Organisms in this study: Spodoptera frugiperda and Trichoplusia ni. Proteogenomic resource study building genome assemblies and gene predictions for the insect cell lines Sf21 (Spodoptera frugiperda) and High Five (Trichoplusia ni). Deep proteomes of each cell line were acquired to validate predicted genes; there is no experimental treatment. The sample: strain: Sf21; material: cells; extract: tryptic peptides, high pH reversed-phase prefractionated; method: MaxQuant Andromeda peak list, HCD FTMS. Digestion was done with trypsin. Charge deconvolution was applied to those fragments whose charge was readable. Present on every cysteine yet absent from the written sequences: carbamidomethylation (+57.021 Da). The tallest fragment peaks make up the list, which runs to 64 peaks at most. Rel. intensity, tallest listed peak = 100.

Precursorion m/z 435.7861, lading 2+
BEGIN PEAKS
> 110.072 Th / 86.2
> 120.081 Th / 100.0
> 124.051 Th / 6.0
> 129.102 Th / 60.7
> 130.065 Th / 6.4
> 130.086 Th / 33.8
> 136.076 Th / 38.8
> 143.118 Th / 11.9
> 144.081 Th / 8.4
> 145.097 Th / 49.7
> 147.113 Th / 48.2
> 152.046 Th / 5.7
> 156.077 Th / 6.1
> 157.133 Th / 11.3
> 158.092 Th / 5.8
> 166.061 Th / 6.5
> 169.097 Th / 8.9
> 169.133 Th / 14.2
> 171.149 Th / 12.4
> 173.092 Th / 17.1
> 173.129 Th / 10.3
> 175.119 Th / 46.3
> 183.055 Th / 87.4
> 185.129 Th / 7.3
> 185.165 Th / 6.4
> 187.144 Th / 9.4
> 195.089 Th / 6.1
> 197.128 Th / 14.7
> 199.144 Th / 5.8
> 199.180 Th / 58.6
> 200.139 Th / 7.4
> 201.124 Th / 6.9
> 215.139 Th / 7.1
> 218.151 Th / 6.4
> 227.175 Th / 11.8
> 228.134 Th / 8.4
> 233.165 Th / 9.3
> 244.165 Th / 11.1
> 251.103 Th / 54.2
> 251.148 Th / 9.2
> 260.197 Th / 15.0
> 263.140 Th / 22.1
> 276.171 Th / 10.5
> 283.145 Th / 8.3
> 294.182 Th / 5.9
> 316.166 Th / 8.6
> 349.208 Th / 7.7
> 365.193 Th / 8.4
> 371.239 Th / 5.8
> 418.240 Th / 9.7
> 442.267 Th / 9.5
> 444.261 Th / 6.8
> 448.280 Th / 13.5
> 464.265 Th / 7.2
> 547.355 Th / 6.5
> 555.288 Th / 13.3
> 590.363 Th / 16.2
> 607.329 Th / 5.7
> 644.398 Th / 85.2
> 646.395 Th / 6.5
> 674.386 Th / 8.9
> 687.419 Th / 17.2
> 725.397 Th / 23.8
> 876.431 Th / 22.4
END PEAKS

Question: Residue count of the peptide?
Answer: Residue count: 8.

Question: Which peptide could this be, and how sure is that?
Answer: LLPVVTTK
Reliability: very high

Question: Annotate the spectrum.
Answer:
| m/z | ion |
|---|---|
| 129.102 | y1-H2O |
| 130.086 | y1-NH3 |
| 147.113 | y1 |
| 199.180 | a2 |
| 227.175 | b2 |
| 349.208 | y3 |
| 448.280 | y4 |
| 644.398 | y6 |

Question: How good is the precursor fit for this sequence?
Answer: The calculated value is m/z 435.7866, and the resulting error is -1.1 ppm.